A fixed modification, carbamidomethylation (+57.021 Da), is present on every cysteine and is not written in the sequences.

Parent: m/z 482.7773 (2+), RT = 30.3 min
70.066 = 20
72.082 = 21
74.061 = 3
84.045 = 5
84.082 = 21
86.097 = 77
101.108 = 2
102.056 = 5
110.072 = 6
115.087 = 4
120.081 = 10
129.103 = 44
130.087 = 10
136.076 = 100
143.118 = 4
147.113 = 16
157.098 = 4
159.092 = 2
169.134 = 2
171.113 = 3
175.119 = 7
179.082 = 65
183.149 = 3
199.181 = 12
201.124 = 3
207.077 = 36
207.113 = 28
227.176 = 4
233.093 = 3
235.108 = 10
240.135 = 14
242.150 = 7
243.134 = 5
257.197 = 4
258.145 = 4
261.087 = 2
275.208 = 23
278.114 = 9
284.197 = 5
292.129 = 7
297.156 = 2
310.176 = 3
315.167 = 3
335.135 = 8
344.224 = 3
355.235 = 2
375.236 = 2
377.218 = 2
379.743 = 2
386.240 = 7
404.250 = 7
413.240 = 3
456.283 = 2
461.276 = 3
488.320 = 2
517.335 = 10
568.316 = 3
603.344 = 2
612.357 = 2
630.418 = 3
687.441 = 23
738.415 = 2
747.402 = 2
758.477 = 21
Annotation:
  147.113 y1+
  275.208 y2+
  404.250 y3+
  517.335 y4+
  630.418 y5+
  687.441 y6+
  344.224 y6++
  758.477 y7+
  379.743 y7++
  207.077 b1+
  278.114 b2+
  335.135 b3+
  129.103 y1-H2O+
  130.087 y1-NH3+
  257.197 y2-H2O+
  386.240 y3-H2O+
  179.082 a1+
  143.118 int GL-CO
  171.113 int GL
  199.181 int LL-CO
  227.176 int LL
  240.135 int EK-H2O
  242.150 int AGL
  243.134 int LE
  258.145 int EK
  284.197 int GLL
  355.235 int AGLL
  413.240 int GLLE
  84.045 imm(E-H2O)
  84.082 imm(K-NH3)
  86.097 imm(L/I)
  101.108 imm(K)
  102.056 imm(E)
  136.076 imm(Y)
Suggested sequence: (carb)-YAGLLEKK 0.99
Elemental formula: C44H73N11O13
Calculated mass: 963.5389 Da
Explained intensity: 77%
Bond coverage: 7 of 7
Protein: Platelet-activating factor acetylhydrolase IB subunit beta (PAFAH1B1, P43034)
Protein positions: 47-54
Protein's organism: Homo sapiens
Measured neutral mass: 963.540 Da
Order taken from the database: none

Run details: Organism: Homo sapiens. The sample: material: lung tissue; clinical group: lung squamous cell carcinoma tumor; method: label-free LC-MS/MS, Q Exactive, basic reversed-phase fractionation; fraction: bRPLC fraction 03. The proteins underwent trypsin digestion. Dissociation method: HCD.